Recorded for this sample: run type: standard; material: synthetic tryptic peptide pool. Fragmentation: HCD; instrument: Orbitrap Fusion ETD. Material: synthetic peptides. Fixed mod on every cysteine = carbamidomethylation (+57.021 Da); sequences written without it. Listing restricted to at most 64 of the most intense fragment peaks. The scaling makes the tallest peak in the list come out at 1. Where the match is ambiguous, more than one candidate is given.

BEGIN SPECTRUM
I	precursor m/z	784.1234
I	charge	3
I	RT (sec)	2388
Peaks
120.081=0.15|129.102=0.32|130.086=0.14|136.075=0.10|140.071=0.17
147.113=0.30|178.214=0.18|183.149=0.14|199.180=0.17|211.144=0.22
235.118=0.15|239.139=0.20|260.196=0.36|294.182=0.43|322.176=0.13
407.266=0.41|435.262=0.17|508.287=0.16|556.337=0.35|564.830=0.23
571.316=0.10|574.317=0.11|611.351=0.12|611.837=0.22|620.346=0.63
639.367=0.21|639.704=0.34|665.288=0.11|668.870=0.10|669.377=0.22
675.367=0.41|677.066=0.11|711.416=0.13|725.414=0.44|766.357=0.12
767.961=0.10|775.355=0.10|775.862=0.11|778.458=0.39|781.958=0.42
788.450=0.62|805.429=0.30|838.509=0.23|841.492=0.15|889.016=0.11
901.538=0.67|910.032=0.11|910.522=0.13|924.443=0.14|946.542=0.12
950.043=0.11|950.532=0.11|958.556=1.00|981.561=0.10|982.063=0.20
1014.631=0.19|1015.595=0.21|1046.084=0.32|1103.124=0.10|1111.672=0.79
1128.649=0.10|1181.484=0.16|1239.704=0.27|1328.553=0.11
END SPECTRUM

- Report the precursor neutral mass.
  With 1.00728 as the proton mass, (m/z − 1.00728) × 3 = 2349.348 Da.

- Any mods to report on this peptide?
  Yes, the peptide carries cyclisation to pyroglutamate on the N-terminus.

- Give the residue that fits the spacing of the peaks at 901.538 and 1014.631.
  They sit 113.093 apart, and that matches leucine or isoleucine (L/I) (residue mass 113.084).

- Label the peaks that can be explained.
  [(958.556, "y17^2"), (1111.672, "y10"), (901.538, "y8"), (620.346, "b11^2"), (788.450, "y7"), (725.414, "b13^2"), (294.182, "a3"), (781.958, "b14^2"), (407.266, "a4"), (675.367, "y6"), (778.458, "parent-17^3"), (260.196, "y2"), (1046.084, "b19^2"), (129.102, "y1-18"), (147.113, "y1"), (1239.704, "b11"), (838.509, "b15^2"), (211.144, "int. PL"), (669.377, "b6"), (611.837, "b11-17^2"), (982.063, "b18^2 13C"), (1014.631, "y9"), (435.262, "b4"), (841.492, "y15^2"), (235.118, "int. PH"), (183.149, "int. PL-28"), (130.086, "y1-17"), (910.522, "y16^2 13C"), (322.176, "b3"), (611.351, "b11-18^2"), (950.532, "y17-17^2 13C"), (950.043, "y17-17^2"), (889.016, "b16^2"), (574.317, "y5"), (910.032, "y16^2"), (677.066, "y18^3"), (981.561, "b18^2"), (668.870, "b12^2")]

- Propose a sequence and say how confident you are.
  (pyro)-QPLLPHKKGEQPLLLTNAELK
Match probability: 0.98